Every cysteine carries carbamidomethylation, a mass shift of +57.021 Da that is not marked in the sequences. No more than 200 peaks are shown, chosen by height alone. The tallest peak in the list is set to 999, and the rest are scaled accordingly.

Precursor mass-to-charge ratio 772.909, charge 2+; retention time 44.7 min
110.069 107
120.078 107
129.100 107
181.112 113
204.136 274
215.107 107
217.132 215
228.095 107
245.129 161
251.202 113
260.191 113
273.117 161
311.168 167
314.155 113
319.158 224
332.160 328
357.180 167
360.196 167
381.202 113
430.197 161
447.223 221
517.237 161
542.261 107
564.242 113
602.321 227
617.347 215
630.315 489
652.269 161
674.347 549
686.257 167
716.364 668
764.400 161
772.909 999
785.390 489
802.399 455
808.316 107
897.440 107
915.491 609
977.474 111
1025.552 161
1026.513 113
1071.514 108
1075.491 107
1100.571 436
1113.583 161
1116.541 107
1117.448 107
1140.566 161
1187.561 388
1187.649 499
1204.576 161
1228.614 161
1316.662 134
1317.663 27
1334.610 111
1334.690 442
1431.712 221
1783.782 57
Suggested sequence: IPFSGQIQGGLQDGK
P(correct): 99%
Intensity explained: 62%; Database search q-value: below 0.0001; Measured neutral mass: 1543.803 Da; Order taken from the database: F3-S4, G5-Q6, G9-L11, G14-K15
Matched peaks: 772.909 prec++ | 716.364 y14++ | 915.491 y9 | 674.347 y7 | 785.390 y8-NH3 | 630.315 b6 | 802.399 y8 | 1334.690 y13 | 1100.571 y11 | 332.160 int(PFS) | 204.136 y2 | 319.158 y3 | 447.223 y4 | 1431.712 y14 | 217.132 int(PF-CO) | 357.180 int(LQD) | 245.129 int(PF) | 273.117 int(SGQ) | 430.197 y4-NH3 | 517.237 int(PFSGQ) | 764.400 prec-NH3++ | 1025.552 y10-H2O | 1316.662 y13-H2O | 1026.513 y10-NH3 | 1317.663 y13-H2O 13C

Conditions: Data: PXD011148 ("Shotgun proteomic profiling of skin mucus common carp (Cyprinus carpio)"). The material is from Cyprinus carpio. Conditions of this sample: material: skin mucus; treatment: Ichthyophthirius multifiliis exposure by cohabitation; time: 1 day post-exposure; group: exposed 1 day. Proteins were digested with trypsin. The data come from TripleTOF 5600.